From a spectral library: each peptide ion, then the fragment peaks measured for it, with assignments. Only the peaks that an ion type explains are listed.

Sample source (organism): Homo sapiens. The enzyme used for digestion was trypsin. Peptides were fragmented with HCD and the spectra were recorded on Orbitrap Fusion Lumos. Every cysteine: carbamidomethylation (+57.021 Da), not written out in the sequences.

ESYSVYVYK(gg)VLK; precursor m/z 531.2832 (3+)
136.075(1000) "immonium Y" / 147.112(147) "y1" / 159.112(127) "internal SV-CO" / 187.107(62) "internal SV" / 199.071(66) "b2-H2O" / 223.107(97) "internal SY-CO" / 233.091(58) "internal SY-H2O" / 235.144(276) "internal VY-CO"
251.102(70) "internal SY" / 260.197(115) "y2" / 263.138(124) "internal VY" / 332.160(76) "internal YSV-H2O" / 350.171(84) "internal YSV" / 359.265(135) "y3" / 362.134(55) "b3-H2O" / 382.737(85) "y5++"
406.208(45) "internal YK(gg)" / 449.166(92) "b4-H2O" / 455.297(56) "internal K(gg)VL" / 505.276(122) "internal VYK(gg)" / 513.802(60) "y7++" / 548.235(110) "b5-H2O" / 601.404(254) "y4" / 618.362(65) "internal YK(gg)VL"
711.296(82) "b6-H2O" / 764.466(779) "y5" / 863.534(337) "y6" / 1026.598(255) "y7"
Chance of being right: 0.99